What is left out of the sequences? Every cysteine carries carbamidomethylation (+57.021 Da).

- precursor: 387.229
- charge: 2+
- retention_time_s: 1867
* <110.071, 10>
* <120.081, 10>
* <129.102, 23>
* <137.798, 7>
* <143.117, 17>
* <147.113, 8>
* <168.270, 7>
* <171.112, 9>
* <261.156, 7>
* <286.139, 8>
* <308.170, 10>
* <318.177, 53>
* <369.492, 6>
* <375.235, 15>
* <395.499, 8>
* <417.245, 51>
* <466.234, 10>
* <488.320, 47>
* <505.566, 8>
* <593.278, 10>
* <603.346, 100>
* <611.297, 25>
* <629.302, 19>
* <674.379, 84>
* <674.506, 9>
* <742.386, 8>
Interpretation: VADLLSR, highly likely, 90%
Modified residues: none
Elemental formula: C33H60N10O11
Monoisotopic mass: 772.4443 Da
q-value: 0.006
Protein: Protocadherin gamma-C5 (Pcdhgc5, C6JUM5)
Precursor neutral mass: 772.443 Da
Fragment assignments: y3 at 375.235, y4 at 488.320, y5 at 603.346, y6 at 674.379, b2 at 171.112, b3 at 286.139, a2 at 143.117

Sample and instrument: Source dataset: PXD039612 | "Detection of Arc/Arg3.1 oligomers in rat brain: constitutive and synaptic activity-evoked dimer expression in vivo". Species sampled: Rattus norvegicus. Proteins were digested with trypsin. The instrument in this experiment was Orbitrap Exploris 480; ions were fragmented by HCD.